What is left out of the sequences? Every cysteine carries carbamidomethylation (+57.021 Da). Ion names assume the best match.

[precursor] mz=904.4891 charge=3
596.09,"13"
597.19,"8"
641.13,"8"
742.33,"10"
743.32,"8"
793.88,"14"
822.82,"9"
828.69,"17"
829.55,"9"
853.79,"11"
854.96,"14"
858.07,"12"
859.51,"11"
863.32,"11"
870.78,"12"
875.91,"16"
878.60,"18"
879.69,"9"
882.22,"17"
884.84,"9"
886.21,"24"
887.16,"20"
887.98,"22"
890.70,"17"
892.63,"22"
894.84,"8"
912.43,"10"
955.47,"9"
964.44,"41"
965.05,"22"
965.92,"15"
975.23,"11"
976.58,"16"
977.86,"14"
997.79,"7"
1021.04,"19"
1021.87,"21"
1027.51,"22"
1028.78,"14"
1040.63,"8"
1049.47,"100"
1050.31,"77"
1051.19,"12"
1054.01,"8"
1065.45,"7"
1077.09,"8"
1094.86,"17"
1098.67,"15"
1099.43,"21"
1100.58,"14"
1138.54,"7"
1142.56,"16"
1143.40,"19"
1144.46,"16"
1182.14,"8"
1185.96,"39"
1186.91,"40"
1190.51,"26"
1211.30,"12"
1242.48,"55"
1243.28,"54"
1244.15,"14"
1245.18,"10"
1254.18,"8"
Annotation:
  1049.47 y19++
  1242.48 y23++
  964.44 y17++
  1185.96 y22++
  1099.43 y20++
  1021.04 y18++
  1142.56 y21++
  793.88 y14++
  1211.30 b22++
  1054.01 b19++
  1040.63 y19-H2O++
  997.79 b18++
Call: NILSSVGIEPDEDRLELLLSQVSGK (0.99)
Modifications: none | Monoisotopic mass: 2710.4389 Da | Explained intensity: 29% | Cleavages seen: 11 of 24 | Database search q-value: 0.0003 | Observed mass: 2710.445 Da

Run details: Enzyme used for proteolysis: trypsin. Fragmentation technique: CID. Low-resolution MS/MS; allow 0.5 m/z on fragment masses.